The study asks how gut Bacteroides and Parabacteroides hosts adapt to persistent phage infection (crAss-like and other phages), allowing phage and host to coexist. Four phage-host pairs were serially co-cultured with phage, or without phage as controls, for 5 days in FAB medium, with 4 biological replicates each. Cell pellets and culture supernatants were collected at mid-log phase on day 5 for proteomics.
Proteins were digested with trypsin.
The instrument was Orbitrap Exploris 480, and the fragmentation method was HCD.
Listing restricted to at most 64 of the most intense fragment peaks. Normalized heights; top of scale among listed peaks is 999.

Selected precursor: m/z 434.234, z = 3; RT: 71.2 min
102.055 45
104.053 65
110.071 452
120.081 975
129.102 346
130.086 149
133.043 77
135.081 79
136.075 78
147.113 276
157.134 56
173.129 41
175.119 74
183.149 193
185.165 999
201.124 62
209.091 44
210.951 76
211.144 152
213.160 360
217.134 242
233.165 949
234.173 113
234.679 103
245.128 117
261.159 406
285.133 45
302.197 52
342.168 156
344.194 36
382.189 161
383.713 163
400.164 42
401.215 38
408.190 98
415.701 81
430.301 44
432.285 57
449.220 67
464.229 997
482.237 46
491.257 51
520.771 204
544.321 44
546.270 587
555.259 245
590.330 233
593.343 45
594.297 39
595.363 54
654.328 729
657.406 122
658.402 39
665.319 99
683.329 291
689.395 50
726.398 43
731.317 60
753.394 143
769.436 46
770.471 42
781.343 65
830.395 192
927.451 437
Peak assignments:
147.113,y1 +K
449.220,y4 +NGM
546.270,y5 +P
683.329,y6 +H
342.168,y6^2
830.395,y7 +F
415.701,y7^2
927.451,y8 +P
464.229,y8^2
520.771,y9^2 +L
261.159,b2 +IF
129.102,y1-H2O
130.086,y1-NH3
233.165,a2
183.149,internal LP-CO
211.144,internal LP
217.134,internal PF-CO
245.128,internal PF
285.133,internal FH
382.189,internal PFH
400.164,internal PNGM
104.053,immonium M
110.071,immonium H
120.081,immonium F
Candidates, best first: {"IFLPFHPNGMK": "99%"}
Formula: C63H93N15O13S
Calculated mass: 1299.6798 Da
Intensity explained: 61%
Cleavages seen: 7 of 10
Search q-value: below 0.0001
Measured neutral mass: 1299.680 Da
Probably mixed in: LVVFM[Oxidation]NK (2+), giving b2 213.160, y3 408.190, y4 555.259, y5 654.328, y6 753.394